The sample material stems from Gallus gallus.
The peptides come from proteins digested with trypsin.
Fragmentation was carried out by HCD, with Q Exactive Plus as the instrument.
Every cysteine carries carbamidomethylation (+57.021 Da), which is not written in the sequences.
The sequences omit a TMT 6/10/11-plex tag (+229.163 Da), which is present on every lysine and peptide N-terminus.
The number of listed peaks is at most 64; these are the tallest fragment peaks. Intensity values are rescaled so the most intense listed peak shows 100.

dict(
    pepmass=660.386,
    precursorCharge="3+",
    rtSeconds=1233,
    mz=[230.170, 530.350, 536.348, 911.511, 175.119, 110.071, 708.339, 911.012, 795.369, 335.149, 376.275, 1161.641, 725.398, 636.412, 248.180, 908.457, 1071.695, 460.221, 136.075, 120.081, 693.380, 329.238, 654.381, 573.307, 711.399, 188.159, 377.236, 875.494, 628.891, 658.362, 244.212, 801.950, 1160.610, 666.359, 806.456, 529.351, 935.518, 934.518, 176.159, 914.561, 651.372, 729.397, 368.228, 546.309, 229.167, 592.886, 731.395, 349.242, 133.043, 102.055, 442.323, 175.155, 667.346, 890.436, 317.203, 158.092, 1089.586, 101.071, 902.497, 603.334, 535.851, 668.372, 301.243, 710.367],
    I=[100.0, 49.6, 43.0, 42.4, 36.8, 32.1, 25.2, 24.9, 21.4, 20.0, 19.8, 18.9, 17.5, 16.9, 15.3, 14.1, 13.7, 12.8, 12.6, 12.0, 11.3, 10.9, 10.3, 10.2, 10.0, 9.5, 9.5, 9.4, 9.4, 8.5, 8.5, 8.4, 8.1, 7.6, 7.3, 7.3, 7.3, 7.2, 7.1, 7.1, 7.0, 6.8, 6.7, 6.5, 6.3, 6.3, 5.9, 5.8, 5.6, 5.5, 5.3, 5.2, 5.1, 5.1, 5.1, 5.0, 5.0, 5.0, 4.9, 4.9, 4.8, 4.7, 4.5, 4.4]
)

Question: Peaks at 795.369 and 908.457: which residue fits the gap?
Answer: The interval measures 113.088 and matches leucine or isoleucine (L/I), residue mass 113.084.

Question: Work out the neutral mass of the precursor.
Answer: 1978.136 Da, where the mass equals 3 times (m/z − 1.00728).

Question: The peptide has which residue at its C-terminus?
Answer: K (lysine).

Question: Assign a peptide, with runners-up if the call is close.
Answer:
1. FSEDSLPSKPGK: 0.99

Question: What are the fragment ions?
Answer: 102.055 [immonium E], 120.081 [immonium F], 230.170 [tag ion], 349.242 [a(1)], 376.275 [y(1)], 377.236 [b(1)], 530.350 [y(3)], 536.348 [y(6)^2], 592.886 [y(7)^2], 636.412 [y(8)^2], 654.381 [prec-H2O^3], 708.339 [b(4)], 725.398 [b(9)^2], 795.369 [b(5)], 801.950 [y(11)^2], 890.436 [b(6)-H2O], 908.457 [b(6)], 1071.695 [y(6)]

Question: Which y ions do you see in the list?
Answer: y1, y3, y6, y7, y8 and y11.

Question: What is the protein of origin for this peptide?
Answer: eIF-2-alpha kinase GCN2 (EIF2AK4, A0A8V0ZWC7), residues 476 to 487.